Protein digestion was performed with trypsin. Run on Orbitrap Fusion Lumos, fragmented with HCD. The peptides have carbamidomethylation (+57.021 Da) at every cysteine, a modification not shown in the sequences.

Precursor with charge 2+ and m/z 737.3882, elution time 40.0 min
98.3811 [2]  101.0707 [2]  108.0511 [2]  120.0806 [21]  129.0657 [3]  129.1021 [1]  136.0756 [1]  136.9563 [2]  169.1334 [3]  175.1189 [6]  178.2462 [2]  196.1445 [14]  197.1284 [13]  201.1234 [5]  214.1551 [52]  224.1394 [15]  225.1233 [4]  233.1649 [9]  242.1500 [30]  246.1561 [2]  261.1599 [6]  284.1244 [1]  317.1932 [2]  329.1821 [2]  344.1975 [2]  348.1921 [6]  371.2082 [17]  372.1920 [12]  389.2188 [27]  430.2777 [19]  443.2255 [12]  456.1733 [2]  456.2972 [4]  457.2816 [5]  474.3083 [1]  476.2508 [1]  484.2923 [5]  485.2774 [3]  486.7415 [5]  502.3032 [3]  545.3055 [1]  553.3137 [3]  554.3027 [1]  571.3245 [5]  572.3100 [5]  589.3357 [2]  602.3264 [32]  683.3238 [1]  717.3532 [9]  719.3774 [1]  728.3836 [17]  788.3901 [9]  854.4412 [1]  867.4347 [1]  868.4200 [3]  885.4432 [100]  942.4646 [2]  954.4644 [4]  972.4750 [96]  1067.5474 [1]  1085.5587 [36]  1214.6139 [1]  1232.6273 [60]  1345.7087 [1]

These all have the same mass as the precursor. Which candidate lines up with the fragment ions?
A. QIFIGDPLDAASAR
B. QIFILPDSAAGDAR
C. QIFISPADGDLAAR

C, sequence QIFISPADGDLAAR. The number of matched b and y ions is 10 for A, 10 for B and 19 for C.

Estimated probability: 99%
Peak identities: 101.07 (a1+), 120.08 (imm F), 175.12 (y1+), 201.12 (int. IS), 214.16 (a2+), 224.14 (b2-H2O+), 225.12 (b2-NH3+), 233.16 (int. IF-CO), 242.15 (b2+), 246.16 (y2+), 261.16 (int. IF), 284.12 (int. PAD), 317.19 (y3+), 348.19 (int. FIS), 371.21 (b3-H2O+), 372.19 (b3-NH3+), 389.22 (b3+), 430.28 (y4+), 443.23 (y9++), 456.17 (int. PADGD), 474.31 (a4+), 484.29 (b4-H2O+), 485.28 (b4-NH3+), 486.74 (y10++), 502.30 (b4+), 545.31 (y5+), 571.32 (b5-H2O+), 572.31 (b5-NH3+), 589.34 (b5+), 602.33 (y6+), 717.35 (y7+), 728.38 (p-H2O++), 788.39 (y8+), 854.44 (b8-H2O+), 867.43 (y9-H2O+), 868.42 (y9-NH3+), 885.44 (y9+), 954.46 (y10-H2O+), 972.48 (y10+), 1067.55 (y11-H2O+), 1085.56 (y11+), 1214.61 (y12-H2O+), 1232.63 (y12+), 1345.71 (y13+)